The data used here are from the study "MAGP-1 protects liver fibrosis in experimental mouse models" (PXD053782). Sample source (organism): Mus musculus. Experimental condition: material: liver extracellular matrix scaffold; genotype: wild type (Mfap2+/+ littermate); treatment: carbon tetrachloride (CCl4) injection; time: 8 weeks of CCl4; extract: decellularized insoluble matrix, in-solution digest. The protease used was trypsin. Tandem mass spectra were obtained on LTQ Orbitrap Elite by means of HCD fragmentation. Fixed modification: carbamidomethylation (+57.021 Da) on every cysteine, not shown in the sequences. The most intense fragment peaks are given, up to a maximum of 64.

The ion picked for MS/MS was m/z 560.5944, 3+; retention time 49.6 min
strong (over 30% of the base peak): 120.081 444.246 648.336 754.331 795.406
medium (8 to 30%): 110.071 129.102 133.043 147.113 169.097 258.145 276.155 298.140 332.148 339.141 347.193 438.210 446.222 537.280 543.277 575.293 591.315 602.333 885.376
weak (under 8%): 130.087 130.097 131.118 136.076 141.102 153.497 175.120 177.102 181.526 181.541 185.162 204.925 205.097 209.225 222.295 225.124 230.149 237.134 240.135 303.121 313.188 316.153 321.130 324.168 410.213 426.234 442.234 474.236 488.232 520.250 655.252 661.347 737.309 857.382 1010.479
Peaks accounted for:
* 110.071 = H immonium
* 120.081 = F immonium
* 129.102 = y1-H2O
* 130.087 = y1-NH3
* 133.043 = C(cam) immonium
* 141.102 = internal-PA-CO
* 147.113 = y1
* 169.097 = internal-PA
* 177.102 = internal-FG-CO
* 205.097 = internal-FG
* 237.134 = internal-HV
* 258.145 = y2-H2O
* 276.155 = y2
* 298.140 = internal-PAE
* 321.130 = b3-H2O
* 324.168 = internal-SHV
* 339.141 = b3
* 347.193 = y3
* 410.213 = a4
* 426.234 = y4-H2O
* 438.210 = b4
* 444.246 = y4
* 520.250 = b5-NH3
* 537.280 = b5
* 591.315 = y5
* 648.336 = y6
* 737.309 = b7-NH3
* 754.331 = b7
* 795.406 = y7
* 857.382 = a8
* 885.376 = b8
Matches:
1. NSHVVCGMFGFPAEK, very strong
Mods: only the fixed ones
Formula: C74H110N20O21S2
Order not fixed by the main ion series: N1-H3, C6-G7